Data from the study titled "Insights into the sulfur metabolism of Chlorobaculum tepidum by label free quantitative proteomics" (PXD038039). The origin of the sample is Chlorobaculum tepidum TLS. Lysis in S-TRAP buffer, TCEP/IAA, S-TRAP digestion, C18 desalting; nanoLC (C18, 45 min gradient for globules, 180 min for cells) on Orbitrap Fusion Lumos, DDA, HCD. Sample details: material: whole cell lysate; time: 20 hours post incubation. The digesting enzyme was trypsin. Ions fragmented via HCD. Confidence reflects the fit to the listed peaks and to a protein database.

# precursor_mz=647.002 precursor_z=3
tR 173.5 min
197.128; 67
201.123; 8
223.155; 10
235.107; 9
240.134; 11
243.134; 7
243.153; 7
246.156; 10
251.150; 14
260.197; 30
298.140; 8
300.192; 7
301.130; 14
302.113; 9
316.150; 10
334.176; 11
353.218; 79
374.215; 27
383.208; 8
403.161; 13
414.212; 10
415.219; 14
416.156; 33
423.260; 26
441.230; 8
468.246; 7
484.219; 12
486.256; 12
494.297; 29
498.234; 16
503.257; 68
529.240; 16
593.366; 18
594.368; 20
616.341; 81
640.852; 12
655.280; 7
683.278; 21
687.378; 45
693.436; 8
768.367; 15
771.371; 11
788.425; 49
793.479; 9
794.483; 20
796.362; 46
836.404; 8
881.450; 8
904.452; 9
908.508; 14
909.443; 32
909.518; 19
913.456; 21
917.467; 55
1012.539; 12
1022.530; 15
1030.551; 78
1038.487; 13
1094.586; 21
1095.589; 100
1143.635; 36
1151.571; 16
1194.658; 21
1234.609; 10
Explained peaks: int. HI-CO (223.155), a3 (240.134), int. LE (243.134), y2 (246.156), int. HI (251.150), int. YH (301.130), y3 (374.215), int. YHI (414.212), int. LETA (415.219), int. DYH (416.156), y4 (503.257), int. LDYH (529.240), y5 (616.341), y11++ (640.852), y6 (687.378), a7 (768.367), y7 (788.425), b7 (796.362), a8 (881.450), y16-H2O++ (904.452), b8 (909.443), y16++ (913.456), y8 (917.467), y9-H2O (1012.539), b9 (1022.530), y9 (1030.551), y10 (1143.635), b10 (1151.571), b11-H2O (1234.609)
Best candidate: ID[Dehydrated]GLDYHILETALEQAR, probability 0.45; IDGLD[Dehydrated]YHILETALEQAR, probability 0.45
Same sequence; the site is what is uncertain.
Protein: Polyribonucleotide nucleotidyltransferase (pnp, Q8KBY3) | Location: 528-544 | Protein's organism: Chlorobaculum tepidum | Precursor neutral mass: 1937.984 Da